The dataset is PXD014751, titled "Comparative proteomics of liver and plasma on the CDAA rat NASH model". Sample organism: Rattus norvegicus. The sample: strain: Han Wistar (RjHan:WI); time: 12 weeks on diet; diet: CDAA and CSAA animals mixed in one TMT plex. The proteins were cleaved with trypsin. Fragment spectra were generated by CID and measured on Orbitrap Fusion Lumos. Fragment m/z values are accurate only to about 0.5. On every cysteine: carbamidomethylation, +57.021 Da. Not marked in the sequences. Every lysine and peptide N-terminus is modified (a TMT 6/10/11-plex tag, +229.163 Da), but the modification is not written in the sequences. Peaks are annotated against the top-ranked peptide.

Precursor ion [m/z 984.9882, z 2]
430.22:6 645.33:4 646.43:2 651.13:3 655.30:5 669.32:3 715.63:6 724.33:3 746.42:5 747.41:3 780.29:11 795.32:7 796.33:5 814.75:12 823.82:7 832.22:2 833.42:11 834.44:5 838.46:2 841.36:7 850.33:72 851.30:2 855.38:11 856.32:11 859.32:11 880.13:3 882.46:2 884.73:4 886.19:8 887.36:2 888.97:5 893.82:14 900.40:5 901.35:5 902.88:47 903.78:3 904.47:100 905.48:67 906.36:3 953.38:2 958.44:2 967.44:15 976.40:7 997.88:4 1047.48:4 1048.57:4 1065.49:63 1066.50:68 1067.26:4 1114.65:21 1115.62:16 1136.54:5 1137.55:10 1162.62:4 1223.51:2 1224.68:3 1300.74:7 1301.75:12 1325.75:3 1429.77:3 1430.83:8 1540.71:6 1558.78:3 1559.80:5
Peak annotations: y6 at 669.32 | y7 +W at 855.38 | y9 +PI at 1065.49 | y10 +A at 1136.54 | y11 +S at 1223.51 | b2 +TV at 430.22 | b4 +SQ at 645.33 | b5 +T at 746.42 | b6 +S at 833.42 | b7 +A at 904.47 | b9 +PI at 1114.65 | b10 +W at 1300.74 | b11 +E at 1429.77 | b12 +E at 1558.78 | y9-H2O at 1047.48 | b12-H2O at 1540.71 | b4+i at 646.43 | b5+i at 747.41 | b6+i at 834.44 | b7+i at 905.48 | b9+i at 1115.62
Top candidate: TVSQTSAPIWEESASF (prob. 0.99)
Intensity explained: 45%
Protein: Extended synaptotagmin-1 (Esyt1, Q9Z1X1)
Position in protein: 825-840
Order taken from the database: T1-V2, S3-Q4, P8-I9, S13-F16